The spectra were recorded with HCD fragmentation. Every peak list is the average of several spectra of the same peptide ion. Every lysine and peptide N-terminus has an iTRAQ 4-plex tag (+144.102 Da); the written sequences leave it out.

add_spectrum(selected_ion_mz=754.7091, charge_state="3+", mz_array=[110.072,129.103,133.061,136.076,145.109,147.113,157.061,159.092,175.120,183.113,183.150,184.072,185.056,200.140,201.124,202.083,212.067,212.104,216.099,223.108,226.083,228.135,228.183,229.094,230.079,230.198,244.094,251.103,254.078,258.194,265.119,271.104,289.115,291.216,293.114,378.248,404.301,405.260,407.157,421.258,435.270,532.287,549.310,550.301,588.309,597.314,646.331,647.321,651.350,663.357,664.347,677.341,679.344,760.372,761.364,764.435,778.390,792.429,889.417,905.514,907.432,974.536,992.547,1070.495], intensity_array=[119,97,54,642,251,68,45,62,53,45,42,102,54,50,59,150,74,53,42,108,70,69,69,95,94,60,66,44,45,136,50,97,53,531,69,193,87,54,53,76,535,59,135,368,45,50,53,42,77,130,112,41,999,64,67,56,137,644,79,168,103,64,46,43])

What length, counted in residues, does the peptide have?
17 residues in total.

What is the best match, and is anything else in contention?
IYEEILSNSYENNNGSK
Conf.: very high

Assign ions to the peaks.
imm Y 136.076, tag ion 145.109, internal LS-18 183.113, internal SN-18 184.072, internal LS 201.124, internal SN 202.083, internal EN-28 216.099, internal SY-28 223.108, internal EN-18 226.083, internal NN 229.094, a(1) 230.198, internal EN 244.094, internal SY 251.103, b(1) 258.194, internal YE-28 265.119, internal SNS-18 271.104, internal SNS 289.115, y(1) 291.216, internal YE 293.114, y(2) 378.248, internal YEN 407.157, b(2) 421.258, y(3) 435.270, b(3)-18 532.287, y(4) 549.310, b(3) 550.301, y(5)-17 646.331, a(4) 651.350, y(5) 663.357, b(4) 679.344, y(6)-17 760.372, a(5) 764.435, b(5) 792.429, y(7)-17 889.417, b(6) 905.514, b(7)-18 974.536, b(7) 992.547

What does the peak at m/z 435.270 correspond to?
That peak, m/z 435.270, is y(3): the last 3 residues (GSK), charge 1+.

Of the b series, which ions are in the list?
b1, b2, b3, b4, b5, b6 and b7.